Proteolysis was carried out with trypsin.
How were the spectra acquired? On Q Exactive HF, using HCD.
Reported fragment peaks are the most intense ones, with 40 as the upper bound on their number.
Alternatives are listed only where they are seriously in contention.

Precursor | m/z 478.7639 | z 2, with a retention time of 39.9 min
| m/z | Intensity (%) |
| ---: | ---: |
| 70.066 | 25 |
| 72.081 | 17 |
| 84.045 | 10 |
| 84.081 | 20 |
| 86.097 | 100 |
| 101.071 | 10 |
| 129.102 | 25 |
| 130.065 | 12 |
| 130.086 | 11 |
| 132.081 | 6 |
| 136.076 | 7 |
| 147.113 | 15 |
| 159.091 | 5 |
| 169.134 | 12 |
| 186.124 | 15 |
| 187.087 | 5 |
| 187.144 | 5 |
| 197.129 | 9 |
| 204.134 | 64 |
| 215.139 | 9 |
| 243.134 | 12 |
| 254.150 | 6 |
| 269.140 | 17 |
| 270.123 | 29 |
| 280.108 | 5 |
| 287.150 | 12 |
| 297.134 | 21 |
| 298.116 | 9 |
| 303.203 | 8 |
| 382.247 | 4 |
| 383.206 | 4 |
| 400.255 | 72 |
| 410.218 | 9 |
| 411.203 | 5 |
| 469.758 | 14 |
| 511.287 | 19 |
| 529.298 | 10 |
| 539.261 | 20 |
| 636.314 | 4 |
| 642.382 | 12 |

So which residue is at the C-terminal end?
Lysine, i.e. K.

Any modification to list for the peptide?
No modifications to list.

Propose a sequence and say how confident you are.
QWIEPVGK [99%]

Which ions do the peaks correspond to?
- 147.113: y(1)
- 204.134: y(2)
- 303.203: y(3)
- 400.255: y(4)
- 529.298: y(5)
- 642.382: y(6)
- 129.102: y(1)-H2O
- 130.086: y(1)-NH3
- 186.124: y(2)-H2O
- 382.247: y(4)-H2O
- 511.287: y(5)-H2O
- 297.134: b(2)-H2O
- 298.116: b(2)-NH3
- 410.218: b(3)-H2O
- 411.203: b(3)-NH3
- 539.261: b(4)-H2O
- 636.314: b(5)-H2O
- 101.071: a(1)
- 287.150: a(2)
- 469.758: precursor-H2O²⁺
- 169.134: int. PV-CO
- 197.129: int. PV
- 215.139: int. IE-CO
- 243.134: int. IE
- 254.150: int. PVG
- 70.066: Imm-P
- 72.081: Imm-V
- 84.045: Imm-E-H2O
- 84.081: Imm-K-NH3
- 86.097: Imm-L/I
- 159.091: Imm-W

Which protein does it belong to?
Diadenylate cyclase (dacA, A0A3F3H005), residues 251 to 258.

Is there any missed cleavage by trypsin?
Missed sites: 0.